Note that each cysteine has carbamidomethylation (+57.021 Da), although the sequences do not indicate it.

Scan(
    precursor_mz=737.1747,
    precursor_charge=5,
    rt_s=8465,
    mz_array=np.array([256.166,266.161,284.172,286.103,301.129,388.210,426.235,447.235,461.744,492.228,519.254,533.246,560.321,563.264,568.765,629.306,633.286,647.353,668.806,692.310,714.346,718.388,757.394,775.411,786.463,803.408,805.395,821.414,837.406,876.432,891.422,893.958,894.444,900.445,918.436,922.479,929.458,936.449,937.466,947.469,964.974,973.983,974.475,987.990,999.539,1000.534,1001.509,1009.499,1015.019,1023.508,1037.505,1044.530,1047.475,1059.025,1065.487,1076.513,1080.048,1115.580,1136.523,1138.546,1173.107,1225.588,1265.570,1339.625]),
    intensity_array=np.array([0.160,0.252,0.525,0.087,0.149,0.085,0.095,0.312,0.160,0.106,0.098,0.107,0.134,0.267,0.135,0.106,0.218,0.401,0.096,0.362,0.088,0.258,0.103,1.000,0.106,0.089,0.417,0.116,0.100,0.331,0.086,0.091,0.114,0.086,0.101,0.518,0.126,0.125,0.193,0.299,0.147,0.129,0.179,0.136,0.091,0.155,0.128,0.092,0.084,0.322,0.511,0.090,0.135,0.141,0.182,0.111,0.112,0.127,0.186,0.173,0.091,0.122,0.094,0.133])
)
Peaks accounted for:
y2 +HK: 284.172
y3 +Y: 447.235
y4 +L: 560.321
y5 +S: 647.353
y6 +A: 718.388
y7 +G: 775.411
y7^2: 388.210
y8 +F: 922.479
y8^2: 461.744
y9 +D: 1037.505
y9^2: 519.254
y10 +T: 1138.546
y11 +S: 1225.588
y12 +N: 1339.625
b3 +LAA: 256.166
b21^2: 1115.580
y2-H2O: 266.161
y7-H2O: 757.394
b5-H2O: 426.235
int YH: 301.129
Shortlist: {"LAATSLAFGHSTPQYTLHSFVINSTDFGASLYHK": 0.90}
Modifications: none
Elemental formula: C169H249N43O50
Theoretical neutral mass: 3680.8263 Da
Mass error: +2.9 ppm
Bonds covered: 13 of 33
Protein match: Probable voltage-dependent anion-selective channel (vdac-1, Q21752)
Likely interfering peptide: EELQHALDEAEAALEAEESK/3 at m/z 738.02, with y4 492.228, y5 563.264, y6 692.310, y7 805.395, b7 821.414, y8 876.432, b8 936.449, y9 947.469, b9 1065.487, y10 1076.513, b10 1136.523, b11 1265.570

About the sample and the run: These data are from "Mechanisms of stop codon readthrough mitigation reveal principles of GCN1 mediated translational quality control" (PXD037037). Organisms in this study: Caenorhabditis elegans and Homo sapiens. Protease for the digest: trypsin. Fragment spectra were generated by HCD and measured on Q Exactive HF.